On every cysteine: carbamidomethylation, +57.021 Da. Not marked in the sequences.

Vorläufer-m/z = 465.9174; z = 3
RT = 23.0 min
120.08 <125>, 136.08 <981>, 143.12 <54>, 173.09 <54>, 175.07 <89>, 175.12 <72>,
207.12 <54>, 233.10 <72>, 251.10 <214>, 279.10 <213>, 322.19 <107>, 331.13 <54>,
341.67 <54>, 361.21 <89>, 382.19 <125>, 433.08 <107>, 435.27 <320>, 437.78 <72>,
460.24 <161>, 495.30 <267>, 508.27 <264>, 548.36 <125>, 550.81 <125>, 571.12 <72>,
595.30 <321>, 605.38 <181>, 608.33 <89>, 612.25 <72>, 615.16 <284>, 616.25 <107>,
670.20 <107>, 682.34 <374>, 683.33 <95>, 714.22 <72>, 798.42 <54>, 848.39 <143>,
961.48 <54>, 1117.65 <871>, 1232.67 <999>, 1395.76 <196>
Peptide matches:
1. YDQDRLGIIFR | very strong, 99%
Matched intensity: 66%; Bonds covered: 9 of 10; Measured neutral mass: 1394.730 Da
Explained peaks: 175.12 [y1]; 322.19 [y2]; 435.27 [y3]; 548.36 [y4]; 605.38 [y5]; 437.78 [y7++]; 495.30 [y8++]; 1117.65 [y9]; 1232.67 [y10]; 279.10 [b2]; 848.39 [b7]; 961.48 [b8]; 550.81 [y9-NH3++]; 608.33 [y10-NH3++]; 331.13 [b5-NH3++]; 251.10 [a2]; 460.24 [p-NH3+++]; 120.08 [F immonium]; 136.08 [Y immonium]

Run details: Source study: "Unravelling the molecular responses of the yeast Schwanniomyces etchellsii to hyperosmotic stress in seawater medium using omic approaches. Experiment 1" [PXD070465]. Schwanniomyces etchellsii was grown in freshwater-based (YPD) or seawater-based (SW-YPD) medium and sampled at different growth stages. Proteomes were compared to find molecular features behind its halotolerance. Conditions of this sample: organism: Schwanniomyces etchellsii; strain: CECT 11406; material: yeast cells. Digest: trypsin. What were the spectra measured on? TripleTOF 6600+.